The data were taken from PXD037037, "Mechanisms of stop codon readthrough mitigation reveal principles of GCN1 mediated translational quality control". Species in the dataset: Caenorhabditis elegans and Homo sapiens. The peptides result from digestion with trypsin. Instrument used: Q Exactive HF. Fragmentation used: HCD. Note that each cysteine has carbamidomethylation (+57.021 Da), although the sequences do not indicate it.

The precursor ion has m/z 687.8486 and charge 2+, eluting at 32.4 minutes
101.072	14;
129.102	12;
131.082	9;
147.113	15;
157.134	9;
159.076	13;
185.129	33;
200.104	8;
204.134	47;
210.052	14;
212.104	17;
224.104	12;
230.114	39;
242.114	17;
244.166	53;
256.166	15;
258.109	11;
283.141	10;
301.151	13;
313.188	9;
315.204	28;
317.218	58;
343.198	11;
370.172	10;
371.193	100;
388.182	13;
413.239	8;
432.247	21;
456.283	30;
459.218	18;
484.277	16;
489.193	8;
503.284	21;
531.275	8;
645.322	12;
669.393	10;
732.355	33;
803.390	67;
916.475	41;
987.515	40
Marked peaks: [(147.113, "y1 +K"), (244.166, "y2 +P"), (315.204, "y3 +A"), (531.275, "y5 +SE"), (645.322, "y6 +N"), (732.355, "y7 +S"), (803.390, "y8 +A"), (916.475, "y9 +I"), (987.515, "y10 +A"), (159.076, "b2 +AS"), (388.182, "b4 +TQ"), (459.218, "b5 +A"), (129.102, "y1-H2O"), (242.114, "b3-H2O"), (370.172, "b4-H2O"), (131.082, "a2"), (157.134, "internal AI-CO"), (185.129, "internal AI"), (200.104, "internal QA"), (212.104, "internal TQ-H2O"), (230.114, "internal TQ"), (256.166, "internal AIA"), (283.141, "internal TQA-H2O"), (301.151, "internal TQA"), (313.188, "internal QAI"), (343.198, "internal AIAS"), (101.072, "imm Q")]
Top candidate: ASTQAIASNSEAPK
How sure: very strong
Modifications: none
Formula: C56H95N17O23
Mass error: +2.9 ppm
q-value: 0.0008
Source protein: Probable NADH dehydrogenase [ubiquinone] iron-sulfur protein 7, mitochondrial (nduf-7, Q94360)
Organism: Caenorhabditis elegans
Neutral mass: 1373.683 Da
Peptide ends: one end was not made by the enzyme
Residues whose order the peaks leave open: A1-S2, T3-Q4, S10-E11